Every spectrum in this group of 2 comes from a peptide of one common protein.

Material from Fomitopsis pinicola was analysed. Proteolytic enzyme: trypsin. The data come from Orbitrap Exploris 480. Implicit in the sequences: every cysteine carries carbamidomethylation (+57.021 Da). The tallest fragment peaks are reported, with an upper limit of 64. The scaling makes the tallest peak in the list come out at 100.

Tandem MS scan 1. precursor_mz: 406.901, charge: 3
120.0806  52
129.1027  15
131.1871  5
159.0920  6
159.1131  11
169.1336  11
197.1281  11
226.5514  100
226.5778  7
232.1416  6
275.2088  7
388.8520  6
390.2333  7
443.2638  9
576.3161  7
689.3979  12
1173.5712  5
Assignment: FSVPVLWDKK (prob. 99%)
Explained peaks: y2 at 275.2088 | y3 at 390.2333 | y4 at 576.3161 | y5 at 689.3979 | y7++ at 443.2638 | y1-H2O at 129.1027 | imm(F) at 120.0806 | imm(W) at 159.0920

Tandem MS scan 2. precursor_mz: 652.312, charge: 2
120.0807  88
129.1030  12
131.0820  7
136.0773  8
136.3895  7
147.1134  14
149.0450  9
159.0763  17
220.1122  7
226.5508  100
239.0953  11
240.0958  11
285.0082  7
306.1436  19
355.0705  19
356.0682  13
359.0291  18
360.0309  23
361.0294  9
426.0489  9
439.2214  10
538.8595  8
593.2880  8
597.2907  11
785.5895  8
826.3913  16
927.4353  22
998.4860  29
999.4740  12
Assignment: TGFATTQSAYEK (prob. 99%)
Explained peaks: y1 at 147.1134 | y3 at 439.2214 | y5 at 597.2907 | y7 at 826.3913 | y8 at 927.4353 | y9 at 998.4860 | b2 at 159.0763 | b3 at 306.1436 | y1-H2O at 129.1030 | a2 at 131.0820 | imm(F) at 120.0807 | imm(Y) at 136.0773

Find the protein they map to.
GST C-terminal domain-containing protein (FOMPIDRAFT_1022961, S8EBU6, Fomitopsis schrenkii).

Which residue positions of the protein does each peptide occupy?
FSVPVLWDKK (161-170), TGFATTQSAYEK (230-241).

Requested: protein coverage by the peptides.
22 out of 357 residues (6%).